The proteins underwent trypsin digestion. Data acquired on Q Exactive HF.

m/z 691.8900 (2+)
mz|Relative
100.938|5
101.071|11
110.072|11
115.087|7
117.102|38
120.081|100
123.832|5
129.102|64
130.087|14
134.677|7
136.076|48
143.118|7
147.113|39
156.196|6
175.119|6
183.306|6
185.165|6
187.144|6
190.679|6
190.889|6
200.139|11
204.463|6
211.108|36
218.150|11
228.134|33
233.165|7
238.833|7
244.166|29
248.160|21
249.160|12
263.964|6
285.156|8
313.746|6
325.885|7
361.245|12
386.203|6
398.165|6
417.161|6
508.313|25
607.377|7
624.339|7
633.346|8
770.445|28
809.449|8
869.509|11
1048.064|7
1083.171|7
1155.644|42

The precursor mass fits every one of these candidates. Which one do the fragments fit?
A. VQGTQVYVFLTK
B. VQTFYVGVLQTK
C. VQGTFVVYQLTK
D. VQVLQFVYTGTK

A, i.e. VQGTQVYVFLTK.

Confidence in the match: 0.99
Peak assignments: F immonium (120.081) | y1-H2O (129.102) | Y immonium (136.076) | y10 (1155.644) | y1 (147.113) | b2-NH3 (211.108) | b2 (228.134) | y6 (770.445) | y4 (508.313) | y2 (248.160) | y1-NH3 (130.087) | y3 (361.245) | y7 (869.509) | a2 (200.139) | Q immonium (101.071) | y11-H2O 2+ (633.346) | b3 (285.156) | y5 (607.377) | b4 (386.203)